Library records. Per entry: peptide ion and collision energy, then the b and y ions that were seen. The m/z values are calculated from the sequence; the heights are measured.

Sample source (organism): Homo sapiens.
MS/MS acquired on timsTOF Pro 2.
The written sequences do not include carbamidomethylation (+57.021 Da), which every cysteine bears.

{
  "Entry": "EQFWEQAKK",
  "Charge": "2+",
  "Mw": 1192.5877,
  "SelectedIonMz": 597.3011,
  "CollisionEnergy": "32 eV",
  "ms2": [[258.108, 61, "b2"], [346.245, 54, "y3"], [405.177, 31, "b3"], [474.303, 76, "y4"], [603.346, 100, "y5"], [789.425, 56, "y6"], [936.494, 86, "y7"]]
}

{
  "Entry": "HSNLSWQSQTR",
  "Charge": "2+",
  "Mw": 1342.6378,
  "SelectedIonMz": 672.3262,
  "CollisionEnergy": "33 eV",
  "ms2": [[225.098, 49, "b2"], [339.141, 22, "b3"], [452.225, 45, "b4"], [491.257, 41, "y4"], [539.257, 100, "b5"], [619.316, 59, "y5"], [725.337, 41, "b6"], [805.395, 67, "y6"], [892.427, 54, "y7"], [1005.511, 56, "y8"], [1119.554, 49, "y9"], [1206.586, 74, "y10"]]
}

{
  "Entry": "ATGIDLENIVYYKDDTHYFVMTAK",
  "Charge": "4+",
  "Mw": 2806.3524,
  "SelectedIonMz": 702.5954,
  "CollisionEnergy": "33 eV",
  "ms2": [[319.198, 62, "y3"], [343.198, 35, "b4"], [450.238, 32, "y4"], [498.752, 57, "y8^2"], [549.276, 43, "y9^2"], [549.307, 34, "y5"], [571.309, 30, "b6"], [606.790, 53, "y10^2"], [664.303, 43, "y11^2"], [696.375, 56, "y6"], [700.351, 29, "b7"], [728.350, 100, "y12^2"], [809.882, 51, "y13^2"], [859.438, 38, "y7"], [891.414, 44, "y14^2"], [927.478, 23, "b9"], [940.948, 60, "y15^2"], [996.497, 36, "y8"], [997.490, 63, "y16^2"], [1054.511, 39, "y17^2"], [1119.033, 44, "y18^2"], [1212.572, 30, "y10"], [1233.088, 95, "y20^2"], [1289.630, 6, "y21^2"], [1327.599, 30, "y11"], [1618.757, 32, "y13"]]
}

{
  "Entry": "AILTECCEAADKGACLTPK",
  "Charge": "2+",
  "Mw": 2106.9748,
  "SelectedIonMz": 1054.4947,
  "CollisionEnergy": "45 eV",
  "ms2": [[244.166, 100, "y2"], [298.213, 26, "b3"], [399.260, 58, "b4"], [618.328, 56, "y5"], [746.387, 68, "y7"], [874.482, 10, "y8"], [977.407, 18, "b8"], [989.508, 42, "y9"], [1048.444, 26, "b9"], [1060.546, 57, "y10"], [1119.481, 55, "b10"], [1260.625, 32, "y12"]]
}

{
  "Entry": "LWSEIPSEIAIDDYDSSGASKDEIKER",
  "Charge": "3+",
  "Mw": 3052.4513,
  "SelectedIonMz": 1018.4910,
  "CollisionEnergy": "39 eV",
  "ms2": [[300.171, 42, "b2"], [387.203, 55, "b3"], [432.257, 38, "y3"], [516.245, 92, "b4"], [545.341, 50, "y4"], [566.801, 48, "y10^2"], [629.329, 83, "b5"], [674.383, 57, "y5"], [726.382, 34, "b6"], [907.906, 52, "y16^2"], [964.448, 35, "y17^2"], [999.966, 37, "y18^2"], [1055.541, 37, "b9"], [1056.508, 90, "y19^2"], [1121.030, 87, "y20^2"], [1126.578, 19, "b10"], [1164.546, 47, "y21^2"], [1213.072, 100, "y22^2"], [1269.614, 71, "y23^2"], [1334.135, 31, "y24^2"], [1377.651, 42, "y25^2"]]
}

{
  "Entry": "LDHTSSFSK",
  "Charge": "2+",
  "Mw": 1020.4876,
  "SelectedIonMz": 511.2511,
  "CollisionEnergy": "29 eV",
  "ms2": [[366.177, 85, "b3"], [381.213, 35, "y3"], [468.245, 41, "y4"], [555.277, 100, "y5"], [641.289, 58, "b6"], [656.325, 31, "y6"], [793.384, 57, "y7"], [875.389, 42, "b8"], [908.411, 97, "y8"]]
}

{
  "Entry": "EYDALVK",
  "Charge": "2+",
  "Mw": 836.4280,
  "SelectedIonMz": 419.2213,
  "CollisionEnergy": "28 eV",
  "ms2": [[246.181, 16, "y2"], [359.265, 22, "y3"], [408.140, 10, "b3"], [430.302, 43, "y4"], [479.177, 13, "b4"], [545.329, 100, "y5"], [708.393, 15, "y6"]]
}